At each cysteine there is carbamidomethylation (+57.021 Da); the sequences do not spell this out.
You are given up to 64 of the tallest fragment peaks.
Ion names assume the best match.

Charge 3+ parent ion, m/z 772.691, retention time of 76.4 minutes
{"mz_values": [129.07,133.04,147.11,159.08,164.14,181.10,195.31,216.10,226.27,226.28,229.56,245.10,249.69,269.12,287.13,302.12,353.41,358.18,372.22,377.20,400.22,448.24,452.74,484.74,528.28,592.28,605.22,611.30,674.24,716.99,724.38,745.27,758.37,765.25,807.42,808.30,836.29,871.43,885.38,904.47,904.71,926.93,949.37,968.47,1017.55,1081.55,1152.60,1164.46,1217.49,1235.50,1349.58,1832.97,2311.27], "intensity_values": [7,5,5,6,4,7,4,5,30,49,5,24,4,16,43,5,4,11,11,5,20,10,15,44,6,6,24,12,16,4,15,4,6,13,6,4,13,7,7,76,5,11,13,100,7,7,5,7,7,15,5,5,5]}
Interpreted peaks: 147.11 y1 +K, 377.20 y3 +TE, 448.24 y4 +A, 611.30 y5 +Y, 724.38 y6 +I, 871.43 y7 +M[Oxidation], 968.47 y8 +P, 484.74 y8^2+, 1081.55 y9 +L, 1152.60 y10 +A, 159.08 b2 +AS, 287.13 b3 +Q, 400.22 b4 +I, 1164.46 b11, 1235.50 b12 +A, 904.47 y8-CH4SO, 452.74 y8-CH4SO^2+, 1017.55 y9-CH4SO, 269.12 b3-H2O, 1217.49 b12-H2O, 372.22 a4, 216.10 internal SQ, 245.10 internal PM[Oxidation], 302.12 internal PM[Oxidation]G, 358.18 internal IPM[Oxidation], 592.28 internal PM[Oxidation]IYA, 605.22 internal PM[Oxidation]GSTD, 133.04 C(cam) immonium
Best match: ASQIPM[Oxidation]GSTDCALPM[Oxidation]IYATEK (confidence 0.99)
Modified residues: oxidation on M6 and oxidation on M15; Chemical formula: C97H158N24O35S3; Calculated monoisotopic mass: 2315.0484 Da; Explained intensity: 68%; Cleavages seen: 12 of 20; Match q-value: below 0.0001; Taxon: Chlamydomonas reinhardtii

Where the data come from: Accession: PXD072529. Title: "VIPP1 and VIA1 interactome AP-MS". The study covers Synechocystis sp. PCC 6803 and Chlamydomonas reinhardtii. Sample conditions: extract: co-immunoprecipitation eluate, in-gel trypsin digest. Enzymatic digestion was performed using trypsin. Fragmentation: HCD.